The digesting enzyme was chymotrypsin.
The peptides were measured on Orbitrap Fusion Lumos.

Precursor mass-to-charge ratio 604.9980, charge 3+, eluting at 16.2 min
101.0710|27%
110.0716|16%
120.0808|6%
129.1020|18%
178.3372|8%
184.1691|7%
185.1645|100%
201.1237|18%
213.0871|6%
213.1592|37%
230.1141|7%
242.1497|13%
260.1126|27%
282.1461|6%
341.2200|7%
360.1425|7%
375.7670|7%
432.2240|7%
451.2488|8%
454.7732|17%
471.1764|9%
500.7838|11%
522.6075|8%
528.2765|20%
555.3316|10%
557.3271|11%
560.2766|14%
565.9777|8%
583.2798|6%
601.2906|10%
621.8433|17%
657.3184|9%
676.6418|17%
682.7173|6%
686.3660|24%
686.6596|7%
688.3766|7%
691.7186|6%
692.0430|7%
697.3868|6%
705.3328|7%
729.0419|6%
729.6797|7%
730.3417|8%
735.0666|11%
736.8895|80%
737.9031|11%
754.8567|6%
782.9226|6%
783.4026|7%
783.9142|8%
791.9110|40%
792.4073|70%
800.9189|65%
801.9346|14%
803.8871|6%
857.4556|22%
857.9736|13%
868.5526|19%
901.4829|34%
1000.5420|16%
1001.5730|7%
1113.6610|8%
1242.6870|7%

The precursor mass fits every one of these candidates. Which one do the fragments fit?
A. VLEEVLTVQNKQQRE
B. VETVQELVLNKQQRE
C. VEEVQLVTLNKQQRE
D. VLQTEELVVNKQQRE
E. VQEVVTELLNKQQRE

D - VLQTEELVVNKQQRE. The counts of b and y ions that match are 6 for A, 4 for B, 4 for C, 16 for D and 4 for E.

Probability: 99%
Peak assignments: 432.2240: y3 +QRE, 560.2766: y4 +Q, 688.3766: y5 +K, 901.4829: y7 +VN, 451.2488: y7^2, 1000.5420: y8 +V, 500.7838: y8^2, 557.3271: y9^2 +L, 1242.6870: y10 +E, 621.8433: y10^2, 686.3660: y11^2 +E, 736.8895: y12^2 +T, 800.9189: y13^2 +Q, 857.4556: y14^2 +L, 213.1592: b2 +VL, 341.2200: b3 +Q, 791.9110: y13-H2O^2, 792.4073: y13-NH3^2, 185.1645: a2, 230.1141: QT internal, 242.1497: LQ internal, 360.1425: TEE internal, 101.0710: Q immonium